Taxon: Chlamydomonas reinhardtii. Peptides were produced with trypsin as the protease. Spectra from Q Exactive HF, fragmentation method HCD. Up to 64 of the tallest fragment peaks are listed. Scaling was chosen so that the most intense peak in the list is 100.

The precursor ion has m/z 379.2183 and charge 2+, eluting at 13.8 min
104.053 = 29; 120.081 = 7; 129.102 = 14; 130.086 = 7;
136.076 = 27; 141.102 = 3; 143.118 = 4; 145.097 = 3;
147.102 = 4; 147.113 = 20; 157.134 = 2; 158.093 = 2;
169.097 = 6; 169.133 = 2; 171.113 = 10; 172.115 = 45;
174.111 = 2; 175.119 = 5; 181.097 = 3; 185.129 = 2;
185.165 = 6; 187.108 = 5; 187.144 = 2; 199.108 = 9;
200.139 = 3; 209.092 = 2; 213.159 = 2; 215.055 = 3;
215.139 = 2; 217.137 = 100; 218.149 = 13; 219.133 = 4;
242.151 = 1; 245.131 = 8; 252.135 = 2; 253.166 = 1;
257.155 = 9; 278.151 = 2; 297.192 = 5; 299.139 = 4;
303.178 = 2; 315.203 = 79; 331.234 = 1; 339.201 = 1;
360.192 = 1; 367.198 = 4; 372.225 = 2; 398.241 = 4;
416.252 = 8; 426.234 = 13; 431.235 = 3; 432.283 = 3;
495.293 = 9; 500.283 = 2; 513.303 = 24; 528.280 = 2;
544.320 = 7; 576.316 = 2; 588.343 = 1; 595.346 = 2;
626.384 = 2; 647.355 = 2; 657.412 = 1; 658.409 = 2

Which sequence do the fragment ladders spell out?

For the precursor at m/z 379.2183 in charge state 2+, the neutral mass is 756.422 Da.

y ladder (C-terminus first), start = water + proton (19.018):
y1 147.113: +128.095 = K
y2 218.149: +71.036 = A
y3 315.203: +97.054 = P
y4 416.252: +101.049 = T
y5 513.303: +97.051 = P
y6 626.384: +113.081 = L/I
Delta (MH+ - last y): 131.05 = M

Record: peptide MLPTPAK, matched; mass 756.420 Da, calculated. The masses do not tell L from I, so that choice is not read from the ladders.

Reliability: 0.99
Ions assigned: 147.113 y1 +K, 218.149 y2 +A, 315.203 y3 +P, 416.252 y4 +T, 513.303 y5 +P, 257.155 y5^2, 626.384 y6 +L, 245.131 b2 +ML, 129.102 y1-H2O, 130.086 y1-NH3, 200.139 y2-H2O, 297.192 y3-H2O, 398.241 y4-H2O, 495.293 y5-H2O, 217.137 a2, 141.102 PA-CO internal, 169.097 PA internal, 171.113 PT-CO internal, 181.097 PT-H2O internal, 199.108 PT internal, 367.198 PTPA internal, 104.053 immonium M